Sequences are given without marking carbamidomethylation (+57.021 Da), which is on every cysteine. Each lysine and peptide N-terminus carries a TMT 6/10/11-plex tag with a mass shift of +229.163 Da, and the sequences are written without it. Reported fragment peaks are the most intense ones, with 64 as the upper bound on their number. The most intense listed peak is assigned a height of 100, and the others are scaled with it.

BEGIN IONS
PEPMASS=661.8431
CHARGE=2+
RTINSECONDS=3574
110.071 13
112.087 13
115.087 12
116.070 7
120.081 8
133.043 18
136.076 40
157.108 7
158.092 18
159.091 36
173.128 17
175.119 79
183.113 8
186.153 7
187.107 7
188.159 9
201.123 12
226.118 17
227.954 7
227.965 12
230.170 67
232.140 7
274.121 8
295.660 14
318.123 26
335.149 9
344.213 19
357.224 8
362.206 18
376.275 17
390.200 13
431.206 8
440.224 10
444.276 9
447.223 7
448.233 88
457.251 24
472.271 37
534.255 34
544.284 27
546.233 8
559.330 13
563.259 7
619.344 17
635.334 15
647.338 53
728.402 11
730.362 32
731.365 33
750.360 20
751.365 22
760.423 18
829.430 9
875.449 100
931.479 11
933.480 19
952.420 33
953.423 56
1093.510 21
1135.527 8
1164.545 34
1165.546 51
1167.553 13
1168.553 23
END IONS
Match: CGSLIDLCR, probability 99%
Theoretical neutral mass: 1321.6685 Da
Intensity explained: 44%
Bonds covered: 8 of 8
Protein match: threonine--tRNA ligase (ThrRS, Q8MRL7)
Location: 280-288
Taxon: Drosophila melanogaster
Precursor neutral mass: 1321.672 Da
Order not fixed by the main ion series: none
Interpreted peaks: 112.087 is Imm-R-17, 133.043 is Imm-C(cam), 157.108 is y1-18, 158.092 is y1-17, 175.119 is y1, 230.170 is intact tag, 318.123 is y2-17, 335.149 is y2, 362.206 is a1, 390.200 is b1, 431.206 is y3-17, 447.223 is b2, 448.233 is y3, 534.255 is b3, 546.233 is y4-17, 563.259 is y4, 619.344 is a4, 647.338 is b4, 760.423 is b5, 875.449 is b6, 933.480 is y8

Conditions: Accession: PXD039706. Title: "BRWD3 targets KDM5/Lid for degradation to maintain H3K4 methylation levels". The analysed material came from Drosophila melanogaster. The protein sample was treated with trypsin for digestion. Data were collected with HCD fragmentation on Orbitrap Fusion.